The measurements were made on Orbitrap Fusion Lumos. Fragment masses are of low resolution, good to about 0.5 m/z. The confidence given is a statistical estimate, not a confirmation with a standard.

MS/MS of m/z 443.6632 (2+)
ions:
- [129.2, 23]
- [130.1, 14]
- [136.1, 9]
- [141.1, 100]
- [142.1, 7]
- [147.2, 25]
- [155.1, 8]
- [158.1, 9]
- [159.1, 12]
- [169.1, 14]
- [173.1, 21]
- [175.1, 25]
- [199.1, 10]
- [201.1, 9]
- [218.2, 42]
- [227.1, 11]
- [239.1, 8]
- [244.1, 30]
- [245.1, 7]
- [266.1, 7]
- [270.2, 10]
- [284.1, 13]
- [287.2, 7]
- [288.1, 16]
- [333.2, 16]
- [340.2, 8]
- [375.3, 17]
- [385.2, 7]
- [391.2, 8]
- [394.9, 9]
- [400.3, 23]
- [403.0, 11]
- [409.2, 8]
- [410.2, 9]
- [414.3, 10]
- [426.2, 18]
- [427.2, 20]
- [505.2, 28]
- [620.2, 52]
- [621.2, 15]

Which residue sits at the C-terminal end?
Residue: lysine (K).

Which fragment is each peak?
129.2 y1-H2O+
147.2 y1+
169.1 b2-H3PO4+
201.1 y2-NH3+
218.2 y2+
239.1 a2+
244.1 y5-H2O++
284.1 b3-H3PO4+
333.2 y3+
394.9 precursor-H3PO4++
505.2 y5+
620.2 y6+
621.2 y6+ 13C

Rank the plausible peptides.
S(ph)VDGDDAK
Conf.: secure, 99%